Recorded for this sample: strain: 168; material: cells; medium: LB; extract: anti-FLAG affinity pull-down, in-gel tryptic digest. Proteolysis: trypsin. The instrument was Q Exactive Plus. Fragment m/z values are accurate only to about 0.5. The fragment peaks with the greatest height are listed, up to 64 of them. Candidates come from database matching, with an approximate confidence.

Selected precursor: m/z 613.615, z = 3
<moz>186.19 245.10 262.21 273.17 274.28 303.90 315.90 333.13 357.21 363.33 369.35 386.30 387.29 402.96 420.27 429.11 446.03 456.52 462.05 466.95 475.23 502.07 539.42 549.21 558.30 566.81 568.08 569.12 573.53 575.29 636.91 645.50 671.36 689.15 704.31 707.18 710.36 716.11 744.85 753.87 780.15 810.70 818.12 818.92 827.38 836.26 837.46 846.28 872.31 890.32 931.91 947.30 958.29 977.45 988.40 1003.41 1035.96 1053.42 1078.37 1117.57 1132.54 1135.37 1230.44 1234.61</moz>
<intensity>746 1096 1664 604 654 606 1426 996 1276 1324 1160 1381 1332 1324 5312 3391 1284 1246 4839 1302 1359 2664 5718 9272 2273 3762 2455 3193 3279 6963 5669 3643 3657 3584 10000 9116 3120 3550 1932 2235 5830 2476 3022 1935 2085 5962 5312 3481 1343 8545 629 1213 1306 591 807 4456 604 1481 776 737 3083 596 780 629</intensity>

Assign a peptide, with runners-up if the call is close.
GQYILEGEIESAESANE - firm

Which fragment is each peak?
704.31 (b6); 549.21 (y5); 707.18 (y7); 890.32 (b8); 575.29 (b5); 836.26 (y8); 636.91 (b12-H2O++); 420.27 (y4); 462.05 (b4); 1003.41 (b9); 566.81 (b10++); 846.28 (b16++); 710.36 (b13++); 1132.54 (b10); 502.07 (b9++); 753.87 (b14++); 744.85 (b14-H2O++); 262.21 (y2); 446.03 (b8++); 245.10 (y2-NH3); 333.13 (y3); 1078.37 (y10); 186.19 (b2); 1135.37 (y11)

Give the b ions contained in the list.
b2, b4, b5, b6, b8, b9, b10, b13, b14 and b16.